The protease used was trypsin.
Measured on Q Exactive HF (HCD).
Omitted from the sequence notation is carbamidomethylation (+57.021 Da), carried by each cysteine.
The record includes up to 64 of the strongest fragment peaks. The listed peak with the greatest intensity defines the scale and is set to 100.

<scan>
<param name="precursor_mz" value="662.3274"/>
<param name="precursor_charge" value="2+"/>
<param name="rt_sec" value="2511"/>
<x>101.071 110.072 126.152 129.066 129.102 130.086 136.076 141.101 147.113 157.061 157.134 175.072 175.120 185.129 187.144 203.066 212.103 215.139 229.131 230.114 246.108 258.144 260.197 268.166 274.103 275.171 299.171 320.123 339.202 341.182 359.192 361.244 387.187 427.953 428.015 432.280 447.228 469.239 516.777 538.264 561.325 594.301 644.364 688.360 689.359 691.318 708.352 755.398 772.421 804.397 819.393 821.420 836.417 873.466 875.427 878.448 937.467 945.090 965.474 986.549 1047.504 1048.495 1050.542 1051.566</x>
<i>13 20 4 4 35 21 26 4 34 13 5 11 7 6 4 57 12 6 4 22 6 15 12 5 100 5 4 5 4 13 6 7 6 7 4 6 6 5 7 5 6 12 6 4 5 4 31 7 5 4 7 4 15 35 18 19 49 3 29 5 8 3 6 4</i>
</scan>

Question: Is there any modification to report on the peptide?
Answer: Yes. Reportable: oxidation on M7.

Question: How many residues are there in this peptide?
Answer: The peptide has 12 residues.

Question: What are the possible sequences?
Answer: SDALTQM(+15.99)EATIK
Reliability: 99%

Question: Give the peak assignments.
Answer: 147.11 [y1]; 260.20 [y2]; 361.24 [y3]; 432.28 [y4]; 561.33 [y5]; 708.35 [y6]; 836.42 [y7]; 937.47 [y8]; 469.24 [y8(2+)]; 1050.54 [y9]; 203.07 [b2]; 274.10 [b3]; 387.19 [b4]; 129.10 [y1-H2O]; 130.09 [y1-NH3]; 644.36 [y6-CH4SO]; 772.42 [y7-CH4SO]; 819.39 [y7-NH3]; 873.47 [y8-CH4SO]; 986.55 [y9-CH4SO]; 516.78 [y9-H2O(2+)]; 175.07 [a2]; 246.11 [a3]; 359.19 [a4]; 157.13 [AL-CO internal]; 185.13 [AL internal]; 187.14 [LT-CO internal]; 212.10 [TQ-H2O internal]; 215.14 [LT internal]; 230.11 [TQ internal]; 101.07 [imm Q]

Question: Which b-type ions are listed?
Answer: b2, b3 and b4.

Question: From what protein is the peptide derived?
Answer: Titin (sls, Q9I7U4), residues 3921 to 3932 (not unique: other genes encoding it, 1).